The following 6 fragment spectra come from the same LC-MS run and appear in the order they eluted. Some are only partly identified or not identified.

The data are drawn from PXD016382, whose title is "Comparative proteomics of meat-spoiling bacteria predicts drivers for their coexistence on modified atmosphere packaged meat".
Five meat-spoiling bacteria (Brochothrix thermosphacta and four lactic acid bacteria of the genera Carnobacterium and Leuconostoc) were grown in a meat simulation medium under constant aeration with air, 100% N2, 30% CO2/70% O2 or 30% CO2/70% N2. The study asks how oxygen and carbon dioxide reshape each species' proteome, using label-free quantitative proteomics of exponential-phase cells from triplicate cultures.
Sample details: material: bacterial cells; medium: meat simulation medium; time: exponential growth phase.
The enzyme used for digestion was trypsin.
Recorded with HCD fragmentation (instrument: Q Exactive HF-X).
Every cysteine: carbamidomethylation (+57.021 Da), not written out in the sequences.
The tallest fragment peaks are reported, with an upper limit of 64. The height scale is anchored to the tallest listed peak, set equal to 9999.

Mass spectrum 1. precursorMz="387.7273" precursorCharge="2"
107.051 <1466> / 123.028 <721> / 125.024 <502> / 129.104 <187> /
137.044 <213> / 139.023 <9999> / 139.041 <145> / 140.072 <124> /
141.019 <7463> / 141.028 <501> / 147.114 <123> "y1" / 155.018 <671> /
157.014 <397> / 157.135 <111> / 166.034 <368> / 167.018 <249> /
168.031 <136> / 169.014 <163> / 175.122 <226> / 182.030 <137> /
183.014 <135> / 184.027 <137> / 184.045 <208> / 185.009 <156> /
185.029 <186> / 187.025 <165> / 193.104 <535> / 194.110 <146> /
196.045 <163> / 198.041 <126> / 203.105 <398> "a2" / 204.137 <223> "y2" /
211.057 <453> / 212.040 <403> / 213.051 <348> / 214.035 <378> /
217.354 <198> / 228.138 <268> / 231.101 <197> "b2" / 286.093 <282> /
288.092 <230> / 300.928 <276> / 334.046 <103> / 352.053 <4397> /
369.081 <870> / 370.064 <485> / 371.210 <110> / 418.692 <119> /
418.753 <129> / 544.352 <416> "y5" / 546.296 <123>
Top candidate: TELNIGK
Confidence: favoured
Lower-ranked matches: TELNLGK [outside chance]
Leucine and isoleucine cannot be told apart here.

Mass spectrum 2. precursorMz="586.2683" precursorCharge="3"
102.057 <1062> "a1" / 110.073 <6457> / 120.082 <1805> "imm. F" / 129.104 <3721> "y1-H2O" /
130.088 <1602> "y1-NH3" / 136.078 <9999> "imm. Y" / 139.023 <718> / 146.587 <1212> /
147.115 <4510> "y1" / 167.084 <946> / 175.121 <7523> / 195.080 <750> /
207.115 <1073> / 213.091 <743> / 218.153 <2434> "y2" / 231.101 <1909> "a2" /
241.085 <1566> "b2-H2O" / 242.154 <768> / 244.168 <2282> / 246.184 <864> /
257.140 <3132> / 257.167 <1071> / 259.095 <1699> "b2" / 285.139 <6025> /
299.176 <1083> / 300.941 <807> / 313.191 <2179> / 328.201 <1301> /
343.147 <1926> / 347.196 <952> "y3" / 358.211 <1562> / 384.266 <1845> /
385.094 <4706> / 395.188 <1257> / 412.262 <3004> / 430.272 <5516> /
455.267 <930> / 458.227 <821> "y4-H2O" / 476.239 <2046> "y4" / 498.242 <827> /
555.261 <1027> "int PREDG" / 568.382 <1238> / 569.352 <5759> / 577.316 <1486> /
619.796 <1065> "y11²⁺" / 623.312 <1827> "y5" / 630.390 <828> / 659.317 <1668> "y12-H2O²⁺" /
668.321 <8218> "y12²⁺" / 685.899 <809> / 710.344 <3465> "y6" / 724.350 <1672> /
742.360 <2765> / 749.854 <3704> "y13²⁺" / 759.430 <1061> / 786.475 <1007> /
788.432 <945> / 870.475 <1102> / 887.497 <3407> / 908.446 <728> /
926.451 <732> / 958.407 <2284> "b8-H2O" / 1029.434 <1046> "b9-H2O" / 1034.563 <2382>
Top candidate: EEYPREDGASFEEAK
Confidence: secure
Modifications: none | Theoretical neutral mass: 1755.7588 Da | Backbone bonds with an ion: 9 of 14 | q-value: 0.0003 | Protein: ATP-dependent zinc metalloprotease FtsH (ftsH, A0AAW9K6C1)

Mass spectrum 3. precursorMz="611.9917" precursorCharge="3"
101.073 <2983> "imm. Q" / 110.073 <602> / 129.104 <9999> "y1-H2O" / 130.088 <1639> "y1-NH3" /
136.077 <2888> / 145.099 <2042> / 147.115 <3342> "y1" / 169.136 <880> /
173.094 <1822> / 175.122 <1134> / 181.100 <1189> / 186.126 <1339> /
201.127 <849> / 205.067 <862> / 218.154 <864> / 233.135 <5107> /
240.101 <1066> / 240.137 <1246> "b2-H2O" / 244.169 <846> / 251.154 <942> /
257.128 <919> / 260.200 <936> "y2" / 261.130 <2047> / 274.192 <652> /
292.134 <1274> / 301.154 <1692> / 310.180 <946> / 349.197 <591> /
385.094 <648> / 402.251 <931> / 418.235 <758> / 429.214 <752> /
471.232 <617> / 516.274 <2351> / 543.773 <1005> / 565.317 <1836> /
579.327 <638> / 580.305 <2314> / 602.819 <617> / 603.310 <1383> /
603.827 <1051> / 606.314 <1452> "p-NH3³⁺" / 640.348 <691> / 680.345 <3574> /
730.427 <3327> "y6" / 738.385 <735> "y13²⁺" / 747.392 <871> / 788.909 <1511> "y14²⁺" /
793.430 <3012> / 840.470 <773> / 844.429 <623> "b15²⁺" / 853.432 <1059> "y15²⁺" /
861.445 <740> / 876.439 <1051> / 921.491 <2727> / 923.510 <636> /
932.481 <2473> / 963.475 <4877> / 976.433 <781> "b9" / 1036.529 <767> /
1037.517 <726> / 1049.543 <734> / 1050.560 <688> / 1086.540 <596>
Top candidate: KETTGDDTQKPELMIK
Confidence: probable
Modifications: none | Theoretical neutral mass: 1832.9190 Da | Backbone bonds with an ion: 7 of 15 | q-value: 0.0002 | Protein: DUF1456 family protein (RAK27_14875, A0AAW9K6V1)

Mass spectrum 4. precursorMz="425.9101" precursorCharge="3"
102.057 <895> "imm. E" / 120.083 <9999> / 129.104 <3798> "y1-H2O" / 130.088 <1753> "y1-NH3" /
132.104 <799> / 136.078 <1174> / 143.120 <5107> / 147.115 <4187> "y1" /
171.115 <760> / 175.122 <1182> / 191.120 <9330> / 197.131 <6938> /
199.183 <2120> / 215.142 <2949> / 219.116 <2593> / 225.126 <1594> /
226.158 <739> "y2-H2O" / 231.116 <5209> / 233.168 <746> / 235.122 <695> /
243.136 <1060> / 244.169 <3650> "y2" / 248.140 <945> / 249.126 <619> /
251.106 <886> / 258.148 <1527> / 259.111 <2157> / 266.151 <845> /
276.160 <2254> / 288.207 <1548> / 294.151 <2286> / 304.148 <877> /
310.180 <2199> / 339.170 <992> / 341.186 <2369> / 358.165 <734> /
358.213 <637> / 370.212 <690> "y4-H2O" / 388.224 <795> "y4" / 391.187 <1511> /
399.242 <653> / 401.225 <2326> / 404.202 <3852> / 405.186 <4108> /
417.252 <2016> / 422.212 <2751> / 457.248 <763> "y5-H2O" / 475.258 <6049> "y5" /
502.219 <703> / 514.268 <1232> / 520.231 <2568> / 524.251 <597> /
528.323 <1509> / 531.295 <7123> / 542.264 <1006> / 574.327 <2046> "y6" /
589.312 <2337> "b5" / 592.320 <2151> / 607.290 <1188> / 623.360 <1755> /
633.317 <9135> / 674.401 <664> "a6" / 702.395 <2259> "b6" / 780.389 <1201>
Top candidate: KVMTELVSGSPK
Confidence: secure
Modifications: none | Theoretical neutral mass: 1274.6904 Da | Backbone bonds with an ion: 6 of 11 | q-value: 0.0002 | Protein: Universal stress protein (RAK27_15665, A0AAW9JWV2)

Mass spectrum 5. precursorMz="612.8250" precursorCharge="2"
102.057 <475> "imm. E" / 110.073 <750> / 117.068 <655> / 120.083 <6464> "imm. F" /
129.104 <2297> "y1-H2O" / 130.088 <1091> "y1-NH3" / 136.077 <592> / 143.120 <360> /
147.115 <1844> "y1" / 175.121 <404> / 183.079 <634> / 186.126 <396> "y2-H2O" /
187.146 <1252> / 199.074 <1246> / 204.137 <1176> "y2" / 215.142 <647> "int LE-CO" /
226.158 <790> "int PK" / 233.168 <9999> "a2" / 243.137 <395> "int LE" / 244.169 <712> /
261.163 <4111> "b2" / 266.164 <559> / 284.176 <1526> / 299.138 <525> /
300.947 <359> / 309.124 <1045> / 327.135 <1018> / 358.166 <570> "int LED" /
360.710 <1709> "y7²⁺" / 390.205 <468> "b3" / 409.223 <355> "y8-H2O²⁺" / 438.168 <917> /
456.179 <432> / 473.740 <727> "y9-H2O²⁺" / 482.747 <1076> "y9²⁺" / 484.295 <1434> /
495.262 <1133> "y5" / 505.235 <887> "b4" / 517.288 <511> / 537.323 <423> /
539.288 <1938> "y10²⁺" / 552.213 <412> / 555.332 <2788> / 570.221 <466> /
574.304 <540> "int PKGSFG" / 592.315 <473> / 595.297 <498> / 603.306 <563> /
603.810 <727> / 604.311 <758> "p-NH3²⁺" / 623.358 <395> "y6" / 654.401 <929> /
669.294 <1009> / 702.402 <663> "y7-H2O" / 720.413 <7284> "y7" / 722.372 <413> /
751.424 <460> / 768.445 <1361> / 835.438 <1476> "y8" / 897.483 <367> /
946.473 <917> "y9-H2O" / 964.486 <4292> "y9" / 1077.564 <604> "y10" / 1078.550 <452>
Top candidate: FLEDPKGSFGK
Confidence: secure
Modifications: none | Theoretical neutral mass: 1223.6186 Da | Backbone bonds with an ion: 8 of 10 | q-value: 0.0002 | Protein: Glycine betaine ABC transporter substrate-binding protein (RAK27_16960, A0AAW9K3H3)

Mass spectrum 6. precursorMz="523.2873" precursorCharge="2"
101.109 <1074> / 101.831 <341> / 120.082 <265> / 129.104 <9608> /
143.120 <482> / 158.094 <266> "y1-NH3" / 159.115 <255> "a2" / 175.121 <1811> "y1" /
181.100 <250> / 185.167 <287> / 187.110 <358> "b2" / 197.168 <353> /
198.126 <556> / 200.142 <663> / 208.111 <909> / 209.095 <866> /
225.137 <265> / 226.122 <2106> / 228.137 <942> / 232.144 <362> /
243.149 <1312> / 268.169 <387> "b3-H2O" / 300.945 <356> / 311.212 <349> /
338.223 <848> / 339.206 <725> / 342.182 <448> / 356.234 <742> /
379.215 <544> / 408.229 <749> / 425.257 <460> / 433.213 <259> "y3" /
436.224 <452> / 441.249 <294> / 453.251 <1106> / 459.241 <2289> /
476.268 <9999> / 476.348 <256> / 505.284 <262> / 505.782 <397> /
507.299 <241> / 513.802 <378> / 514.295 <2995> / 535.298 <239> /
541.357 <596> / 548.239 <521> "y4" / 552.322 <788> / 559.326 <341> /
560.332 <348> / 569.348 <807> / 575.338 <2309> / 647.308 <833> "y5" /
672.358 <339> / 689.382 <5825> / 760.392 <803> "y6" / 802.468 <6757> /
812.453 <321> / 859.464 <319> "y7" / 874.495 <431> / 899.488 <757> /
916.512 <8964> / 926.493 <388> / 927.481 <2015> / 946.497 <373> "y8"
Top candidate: VSVLVDEER
Confidence: probable
Modifications: none | Theoretical neutral mass: 1044.5451 Da | Backbone bonds with an ion: 7 of 8 | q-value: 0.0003 | Protein: Tex family protein (RAK27_02240, A0AAW9K2F2)